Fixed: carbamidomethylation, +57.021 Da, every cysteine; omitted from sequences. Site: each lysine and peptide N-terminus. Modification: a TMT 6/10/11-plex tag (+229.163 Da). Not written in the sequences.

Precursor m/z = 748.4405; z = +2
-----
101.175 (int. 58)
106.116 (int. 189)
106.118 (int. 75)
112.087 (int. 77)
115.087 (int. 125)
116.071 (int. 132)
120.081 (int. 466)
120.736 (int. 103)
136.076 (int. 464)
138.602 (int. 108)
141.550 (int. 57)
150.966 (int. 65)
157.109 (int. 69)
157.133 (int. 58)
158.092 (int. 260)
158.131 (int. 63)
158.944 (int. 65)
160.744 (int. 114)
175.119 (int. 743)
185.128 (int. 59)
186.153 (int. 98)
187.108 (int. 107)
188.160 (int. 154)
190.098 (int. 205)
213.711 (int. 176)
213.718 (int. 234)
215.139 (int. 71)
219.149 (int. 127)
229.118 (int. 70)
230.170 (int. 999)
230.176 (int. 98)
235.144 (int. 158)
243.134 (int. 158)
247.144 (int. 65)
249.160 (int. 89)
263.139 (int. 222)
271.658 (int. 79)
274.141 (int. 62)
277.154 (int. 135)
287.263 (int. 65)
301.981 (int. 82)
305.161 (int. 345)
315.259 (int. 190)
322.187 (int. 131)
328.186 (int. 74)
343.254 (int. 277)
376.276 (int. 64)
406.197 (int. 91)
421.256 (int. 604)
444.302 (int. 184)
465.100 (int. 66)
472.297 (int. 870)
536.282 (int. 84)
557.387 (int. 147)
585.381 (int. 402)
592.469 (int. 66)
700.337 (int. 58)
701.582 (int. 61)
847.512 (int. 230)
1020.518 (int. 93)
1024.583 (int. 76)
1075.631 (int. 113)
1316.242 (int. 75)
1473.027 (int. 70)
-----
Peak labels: 230.17 = tag ion; 472.30 = b2; 175.12 = y1; 421.26 = y3; 120.08 = immonium F; 136.08 = immonium Y; 585.38 = b3; 305.16 = y2-NH3; 343.25 = b1; 158.09 = y1-NH3; 847.51 = b5; 263.14 = int. YV; 315.26 = a1; 444.30 = a2; 235.14 = int. YV-CO; 243.13 = int. EI; 557.39 = a3; 277.15 = int. IY; 322.19 = y2; 219.15 = int. VF-CO; 1075.63 = b7; 406.20 = int. EIY; 249.16 = int. IY-CO; 536.28 = y4; 112.09 = immonium R-NH3; 1024.58 = y8; 328.19 = int. VLD; 215.14 = int. EI-CO; 229.12 = int. LD; 157.11 = y1-H2O; 247.14 = int. VF
Proposed sequence: LEIYVLDVFR
Estimated probability: 99%
Formula: C69[13C]4H115N14[15N]O18 | Calculated mass: 1494.8649 Da | Error: +1.0 ppm | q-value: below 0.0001

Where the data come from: Origin (species): Drosophila melanogaster. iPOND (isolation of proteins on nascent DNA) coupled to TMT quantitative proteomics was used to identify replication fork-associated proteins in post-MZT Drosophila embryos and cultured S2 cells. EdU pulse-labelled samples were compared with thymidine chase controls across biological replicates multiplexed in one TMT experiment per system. Conditions of this sample: material: whole embryos; time: 3-5 h after egg laying (post-MZT); extract: iPOND streptavidin pull-down of EdU-labelled nascent chromatin; multiplexed conditions: EdU pulse and thymidine chase replicates. The peptides come from proteins digested with trypsin. The spectra were recorded with HCD fragmentation.